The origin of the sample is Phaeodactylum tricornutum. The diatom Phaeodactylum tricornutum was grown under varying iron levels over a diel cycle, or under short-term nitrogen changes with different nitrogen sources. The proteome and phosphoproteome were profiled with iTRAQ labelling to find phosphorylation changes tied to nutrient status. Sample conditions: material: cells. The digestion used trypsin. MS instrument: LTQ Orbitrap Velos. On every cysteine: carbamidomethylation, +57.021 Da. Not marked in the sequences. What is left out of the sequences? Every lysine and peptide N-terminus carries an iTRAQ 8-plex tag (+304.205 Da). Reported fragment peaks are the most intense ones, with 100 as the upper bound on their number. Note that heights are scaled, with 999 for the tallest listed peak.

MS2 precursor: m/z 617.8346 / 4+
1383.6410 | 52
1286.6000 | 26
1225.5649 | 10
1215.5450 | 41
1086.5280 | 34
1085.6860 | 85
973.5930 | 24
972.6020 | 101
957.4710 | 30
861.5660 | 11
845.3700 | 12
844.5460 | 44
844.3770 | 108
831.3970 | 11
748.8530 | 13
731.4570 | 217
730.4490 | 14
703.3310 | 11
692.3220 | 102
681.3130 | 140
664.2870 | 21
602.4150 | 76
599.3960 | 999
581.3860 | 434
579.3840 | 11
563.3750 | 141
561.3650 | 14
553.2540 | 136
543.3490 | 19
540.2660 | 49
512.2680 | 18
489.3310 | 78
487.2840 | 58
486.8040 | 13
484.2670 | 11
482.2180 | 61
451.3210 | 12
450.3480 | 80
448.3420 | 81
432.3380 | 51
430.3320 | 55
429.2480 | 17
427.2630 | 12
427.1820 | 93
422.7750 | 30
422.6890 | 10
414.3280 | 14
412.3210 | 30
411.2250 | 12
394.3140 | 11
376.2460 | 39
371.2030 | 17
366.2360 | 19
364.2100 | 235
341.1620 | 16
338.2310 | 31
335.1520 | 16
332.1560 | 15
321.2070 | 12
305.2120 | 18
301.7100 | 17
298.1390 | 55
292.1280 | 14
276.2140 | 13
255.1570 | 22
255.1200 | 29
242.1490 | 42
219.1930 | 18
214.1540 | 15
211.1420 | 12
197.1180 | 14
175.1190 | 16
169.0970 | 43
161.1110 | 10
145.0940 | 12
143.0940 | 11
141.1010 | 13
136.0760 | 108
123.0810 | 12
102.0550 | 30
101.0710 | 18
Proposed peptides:
1) ALLELQLPAEELYQAFCR 99%
Mods: only the fixed ones | Elemental formula: C105[13C]7H178N27[15N]O32S | Mass error: +0.2 ppm | Cleavages seen: 16 of 17 | Protein: Tr-type G domain-containing protein (PTTT1_LOCUS10886, A0A8J9X1A3) | Position in protein: 71-88 | Species: Phaeodactylum tricornutum | Observed mass: 2467.309 Da | Residues whose order the peaks leave open: none
Peak identities: 175.1190: y1 | 335.1520: y2 | 482.2180: y3 | 553.2540: y4 | 681.3130: y5 | 341.1620: y5 2+ | 844.3770: y6 | 422.6890: y6 2+ | 957.4710: y7 | 1215.5450: y9 | 1286.6000: y10 | 1383.6410: y11 | 692.3220: y11 2+ | 748.8530: y12 2+ | 376.2460: b1 | 489.3310: b2 | 602.4150: b3 | 731.4570: b4 | 844.5460: b5 | 972.6020: b6 | 1085.6860: b7 | 664.2870: y5-NH3 | 298.1390: PAE internal | 411.2250: LPAE internal | 427.1820: PAEE internal | 540.2660: PAEEL internal | 703.3310: PAEELY internal | 101.0710: imm Q | 102.0550: imm E | 136.0760: imm Y | 305.2120: whole tag